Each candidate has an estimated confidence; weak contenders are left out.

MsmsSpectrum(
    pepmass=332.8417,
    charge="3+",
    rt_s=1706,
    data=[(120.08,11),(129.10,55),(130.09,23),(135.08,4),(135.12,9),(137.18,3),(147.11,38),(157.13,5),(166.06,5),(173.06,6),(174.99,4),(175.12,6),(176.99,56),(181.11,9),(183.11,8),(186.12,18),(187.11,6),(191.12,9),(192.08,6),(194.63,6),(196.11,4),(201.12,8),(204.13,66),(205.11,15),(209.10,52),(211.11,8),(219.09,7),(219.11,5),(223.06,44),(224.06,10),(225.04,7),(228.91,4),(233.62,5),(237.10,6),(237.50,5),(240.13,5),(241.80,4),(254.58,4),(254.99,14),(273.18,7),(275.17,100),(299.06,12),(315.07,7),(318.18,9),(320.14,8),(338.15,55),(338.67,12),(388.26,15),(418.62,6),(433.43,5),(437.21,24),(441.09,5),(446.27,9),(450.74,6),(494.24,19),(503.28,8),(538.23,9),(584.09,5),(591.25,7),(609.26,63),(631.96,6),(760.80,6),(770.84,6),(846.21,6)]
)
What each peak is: {"275.17": "y3", "204.13": "y2", "609.26": "b6", "129.10": "y1-H2O", "338.15": "b3", "209.10": "b2", "147.11": "y1", "437.21": "b4", "130.09": "y1-NH3", "494.24": "b5", "186.12": "y2-H2O", "388.26": "y4", "181.11": "a2", "503.28": "y5", "320.14": "b3-H2O", "591.25": "b6-H2O", "194.63": "y4²⁺", "187.11": "y2-NH3", "173.06": "internal GD", "219.11": "b4²⁺"}
Putative peptide: AHEVGDLAGK
Confidence: confident
PTMs: none
Chemical formula: C42H69N13O15
Monoisotopic mass: 995.5036 Da
Precursor error: -0.3 ppm
Explained intensity: 60%
Bond coverage: 8 of 9
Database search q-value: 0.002
From protein: Cell surface Cu-only superoxide dismutase 5 (SOD5, Q5AD07)
Protein positions: 108-117
Measured neutral mass: 995.503 Da
Order not shown by the fragments: A1-H2

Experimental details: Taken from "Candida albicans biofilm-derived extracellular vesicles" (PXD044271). This sample is of Candida albicans origin. Cleaved with trypsin. The experiment used Q Exactive HF as its mass spectrometer.